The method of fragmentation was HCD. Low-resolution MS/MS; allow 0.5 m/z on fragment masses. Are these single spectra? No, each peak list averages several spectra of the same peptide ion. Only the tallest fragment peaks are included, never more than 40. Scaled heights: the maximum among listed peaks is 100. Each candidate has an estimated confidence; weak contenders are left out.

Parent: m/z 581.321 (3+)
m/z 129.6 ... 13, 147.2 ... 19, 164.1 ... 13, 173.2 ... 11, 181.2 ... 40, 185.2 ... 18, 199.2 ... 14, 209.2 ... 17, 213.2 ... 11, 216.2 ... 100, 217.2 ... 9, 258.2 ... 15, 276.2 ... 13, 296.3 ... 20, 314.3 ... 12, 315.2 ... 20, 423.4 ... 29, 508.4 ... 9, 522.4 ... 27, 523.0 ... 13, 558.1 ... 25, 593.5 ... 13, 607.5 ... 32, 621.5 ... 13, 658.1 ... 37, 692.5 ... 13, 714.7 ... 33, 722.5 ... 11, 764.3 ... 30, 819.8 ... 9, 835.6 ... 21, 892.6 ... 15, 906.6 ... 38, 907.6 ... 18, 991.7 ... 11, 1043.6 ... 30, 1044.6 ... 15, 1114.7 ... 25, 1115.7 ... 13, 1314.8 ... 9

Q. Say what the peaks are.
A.
  147.2 y1 +K
  276.2 y2 +E
  423.4 y3 +F
  722.5 y6 +DAI
  835.6 y7 +L
  906.6 y8 +A
  1043.6 y9 +H
  522.4 y9^2+
  1114.7 y10 +A
  558.1 y10^2+
  1314.8 y12 +TV
  658.1 y12^2+
  714.7 y13^2+ +I
  764.3 y14^2+ +V
  216.2 b2 +SQ
  315.2 b3 +V
  258.2 y2-18
  199.2 b2-17
  607.5 y5 or y11^2+
  1044.6 y9 isotope
  1115.7 y10 isotope

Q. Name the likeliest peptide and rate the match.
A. SQVITVAHALDAIFEK, almost certain, 99%

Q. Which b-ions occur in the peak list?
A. b2 and b3.